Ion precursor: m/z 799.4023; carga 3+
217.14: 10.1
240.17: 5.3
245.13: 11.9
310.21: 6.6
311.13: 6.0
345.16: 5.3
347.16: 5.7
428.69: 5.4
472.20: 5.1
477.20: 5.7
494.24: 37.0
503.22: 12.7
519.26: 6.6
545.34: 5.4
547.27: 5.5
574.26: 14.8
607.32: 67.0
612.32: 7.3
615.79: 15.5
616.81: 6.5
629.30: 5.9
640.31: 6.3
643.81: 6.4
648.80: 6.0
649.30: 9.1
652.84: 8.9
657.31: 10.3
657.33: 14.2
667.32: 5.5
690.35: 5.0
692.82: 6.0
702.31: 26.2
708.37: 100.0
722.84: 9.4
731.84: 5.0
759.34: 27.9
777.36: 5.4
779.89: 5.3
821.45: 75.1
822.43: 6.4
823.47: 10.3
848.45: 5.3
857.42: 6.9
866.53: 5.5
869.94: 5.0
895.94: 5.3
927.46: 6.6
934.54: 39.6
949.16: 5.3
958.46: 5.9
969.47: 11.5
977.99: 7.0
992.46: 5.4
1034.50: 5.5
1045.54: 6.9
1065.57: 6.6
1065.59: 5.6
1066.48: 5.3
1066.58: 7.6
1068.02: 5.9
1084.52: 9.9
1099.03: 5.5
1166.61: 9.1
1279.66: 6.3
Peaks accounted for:
a2: 217.14
b2: 245.13
y3: 347.16
y4-NH3: 477.20
y4: 494.24
b4: 503.22
b5: 574.26
y5: 607.32
y6-H2O: 690.35
b6: 702.31
y6: 708.37
b7: 759.34
y7: 821.45
y8: 934.54
b9: 969.47
y9: 1065.57
b10-NH3: 1066.48
y19-NH3++: 1068.02
y10: 1166.61
Top candidate: MLEEAQGPINFTMLLTLFGDR
ID confidence: almost certain, 99%
Modified residues: none
Chemical formula: C107H170N26O32S2
Error: -2.7 ppm
Cleavages seen: 14 of 20
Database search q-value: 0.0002
Neutral mass: 2395.185 Da

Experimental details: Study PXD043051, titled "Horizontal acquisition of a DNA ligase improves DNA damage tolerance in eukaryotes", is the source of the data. The biological source of the sample is Adineta vaga. Experimental condition: material: whole animal soluble protein extract. Digestion protease: trypsin. Mass spectrometer used: timsTOF Pro.